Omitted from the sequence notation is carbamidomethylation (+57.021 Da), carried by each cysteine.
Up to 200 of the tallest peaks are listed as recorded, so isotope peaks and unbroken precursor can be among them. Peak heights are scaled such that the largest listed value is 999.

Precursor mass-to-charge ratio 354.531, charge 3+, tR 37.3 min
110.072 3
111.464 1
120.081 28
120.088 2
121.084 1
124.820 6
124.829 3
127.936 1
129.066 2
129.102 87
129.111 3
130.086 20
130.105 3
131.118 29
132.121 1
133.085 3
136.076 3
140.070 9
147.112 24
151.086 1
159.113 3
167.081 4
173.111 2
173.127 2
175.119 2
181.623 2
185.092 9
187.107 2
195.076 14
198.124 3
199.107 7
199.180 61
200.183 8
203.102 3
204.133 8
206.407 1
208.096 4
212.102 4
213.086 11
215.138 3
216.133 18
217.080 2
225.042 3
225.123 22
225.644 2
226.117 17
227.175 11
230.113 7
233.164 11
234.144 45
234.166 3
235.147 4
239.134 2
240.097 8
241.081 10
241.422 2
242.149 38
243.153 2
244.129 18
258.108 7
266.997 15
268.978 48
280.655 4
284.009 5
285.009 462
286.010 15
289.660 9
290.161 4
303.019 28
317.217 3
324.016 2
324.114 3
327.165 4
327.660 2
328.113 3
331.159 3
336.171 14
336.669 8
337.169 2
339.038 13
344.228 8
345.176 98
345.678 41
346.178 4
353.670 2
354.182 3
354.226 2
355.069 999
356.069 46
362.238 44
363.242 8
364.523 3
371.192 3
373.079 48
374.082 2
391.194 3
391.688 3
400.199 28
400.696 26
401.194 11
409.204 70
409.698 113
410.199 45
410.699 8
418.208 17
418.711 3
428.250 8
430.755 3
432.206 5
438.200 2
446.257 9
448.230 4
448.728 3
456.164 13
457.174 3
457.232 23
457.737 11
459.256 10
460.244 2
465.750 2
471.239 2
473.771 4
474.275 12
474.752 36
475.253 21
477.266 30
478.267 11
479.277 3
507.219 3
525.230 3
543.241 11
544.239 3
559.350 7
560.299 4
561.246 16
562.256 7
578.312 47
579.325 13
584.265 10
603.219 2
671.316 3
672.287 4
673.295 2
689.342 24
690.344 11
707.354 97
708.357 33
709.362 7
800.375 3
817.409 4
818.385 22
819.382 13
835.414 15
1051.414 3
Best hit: ILQETDKSK
Certainty: very high, 99%
Elemental formula: C45H80N12O17
Calculated mass: 1060.5764 Da
Intensity explained: 36%
Protein's organism: Homo sapiens
Neutral mass: 1060.571 Da
Stretches of unproven order: none
Explained peaks: y7-NH3++ 409.698, y6-H2O++ 345.176, y6+ 707.354, y1-H2O+ 129.102, y7-H2O++ 409.204, a2+ 199.180, y5+ 578.312, y2+ 234.144, y7-NH3++ M+1 410.199, y3+ 362.238, y6-H2O++ M+1 345.678, int LQ 242.149, y8++ 474.752, y6+ M+1 708.357, y4+ 477.266, y6-H2O+ 689.342, y1+ 147.112, y7-NH3+ 818.385, y8++ M+1 475.253, y1-NH3+ 130.086, y2-H2O+ 216.133, int DK 244.129, y7++ 418.208, y7+ 835.414, y7-NH3+ M+1 819.382, y4+ M+1 478.267, b2+ 227.175, y6-H2O+ M+1 690.344, y4-H2O+ 459.256, y5++ 289.660, y3-H2O+ 344.228, y3+ M+1 363.242, y7-NH3++ M+2 410.699, a2+ M+1 200.183, int QE-H2O 240.097, int QE 258.108, int QE-CO 230.113, y6+ M+2 709.362, int TDKS 432.206, y7-H2O+ 817.409, y5-H2O+ 560.299, y2+ M+1 235.147, y5++ M+1 290.161, y6-H2O++ M+2 346.178, y5-H2O++ 280.655, y1-H2O+ M+1 130.105, y7++ M+1 418.711, int LQE 371.192, int DKS 331.159, y8-H2O++ 465.750, int LQ M+1 243.153, int TD 217.080, y3-NH3++ 173.111, y4++ 239.134, y3++ 181.623

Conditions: Organism of origin: Homo sapiens. Fragmentation used: HCD.